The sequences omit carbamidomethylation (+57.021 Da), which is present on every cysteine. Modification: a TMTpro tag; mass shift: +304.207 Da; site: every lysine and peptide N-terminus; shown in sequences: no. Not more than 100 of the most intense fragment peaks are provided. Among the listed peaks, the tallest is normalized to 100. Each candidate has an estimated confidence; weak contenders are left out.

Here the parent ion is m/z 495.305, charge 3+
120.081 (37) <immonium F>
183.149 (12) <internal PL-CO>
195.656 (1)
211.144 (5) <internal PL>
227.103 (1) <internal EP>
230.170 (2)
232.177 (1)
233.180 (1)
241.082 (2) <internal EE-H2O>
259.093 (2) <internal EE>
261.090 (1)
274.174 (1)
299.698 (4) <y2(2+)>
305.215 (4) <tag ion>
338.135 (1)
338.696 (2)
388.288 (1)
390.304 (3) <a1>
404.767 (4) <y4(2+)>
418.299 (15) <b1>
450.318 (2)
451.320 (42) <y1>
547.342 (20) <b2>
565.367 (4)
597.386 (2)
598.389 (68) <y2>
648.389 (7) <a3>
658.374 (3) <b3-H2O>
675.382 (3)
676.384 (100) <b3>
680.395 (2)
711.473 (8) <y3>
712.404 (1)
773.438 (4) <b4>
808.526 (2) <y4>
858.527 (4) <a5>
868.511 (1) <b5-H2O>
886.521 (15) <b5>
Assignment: IEEPLFK
Certainty: confident, 99%
Lower-ranked matches: none found
Modifications: only the fixed ones
Elemental formula: C58[13C]14H116N10[15N]4O18
Theoretical neutral mass: 1482.8943 Da
Intensity explained: 93%
Bonds covered: 6 of 6
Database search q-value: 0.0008
Protein: Serine/threonine-protein phosphatase 2A 56 kDa regulatory subunit alpha isoform (Ppp2r5a, Q6PD03)
Measured neutral mass: 1482.893 Da
Order not fixed by the main ion series: none

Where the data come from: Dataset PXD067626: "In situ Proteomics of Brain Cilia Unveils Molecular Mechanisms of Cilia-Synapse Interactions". The specimen is from Mus musculus. The sample: extract: streptavidin-enriched biotinylated proteins; fraction: fraction 6. For digestion, trypsin was used. Fragmentation was done with HCD.